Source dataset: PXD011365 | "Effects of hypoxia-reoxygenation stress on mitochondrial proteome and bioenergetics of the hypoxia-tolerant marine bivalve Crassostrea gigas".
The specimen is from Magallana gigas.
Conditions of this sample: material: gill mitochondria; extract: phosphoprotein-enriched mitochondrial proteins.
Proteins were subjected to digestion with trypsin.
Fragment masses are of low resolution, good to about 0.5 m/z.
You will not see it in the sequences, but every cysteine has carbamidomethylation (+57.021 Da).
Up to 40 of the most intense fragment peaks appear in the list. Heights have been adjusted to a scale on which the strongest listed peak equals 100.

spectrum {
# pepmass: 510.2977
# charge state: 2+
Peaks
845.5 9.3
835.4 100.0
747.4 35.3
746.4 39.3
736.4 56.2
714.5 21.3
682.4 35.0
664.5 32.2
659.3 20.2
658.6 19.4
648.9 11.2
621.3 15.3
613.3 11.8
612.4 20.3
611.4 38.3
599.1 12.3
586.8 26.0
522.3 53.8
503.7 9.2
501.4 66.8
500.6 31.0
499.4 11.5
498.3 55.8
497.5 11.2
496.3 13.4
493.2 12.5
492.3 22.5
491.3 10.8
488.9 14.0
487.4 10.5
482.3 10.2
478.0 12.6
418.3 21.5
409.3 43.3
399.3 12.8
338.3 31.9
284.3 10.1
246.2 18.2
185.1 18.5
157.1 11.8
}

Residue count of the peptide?
Its length is 9 residues.

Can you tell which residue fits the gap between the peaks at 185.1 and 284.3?
The gap equals 99.2 and corresponds to valine (V), which has a residue mass of 99.1.

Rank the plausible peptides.
AIVDVLAYR (0.99)

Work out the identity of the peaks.
a(2) or y(1)-18 at 157.1; b(2) at 185.1; b(3) at 284.3; y(2) at 338.3; b(4) at 399.3; y(3) at 409.3; y(7)^2 at 418.3; b(5) at 498.3; b(5) iso1 at 499.4; precursor-18^2 at 501.4; y(4) at 522.3; b(6) at 611.4; b(6) iso1 at 612.4; y(5) at 621.3; b(7) at 682.4; y(6) at 736.4; y(7) at 835.4; b(8) at 845.5

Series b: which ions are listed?
b2, b3, b4, b5, b6, b7 and b8.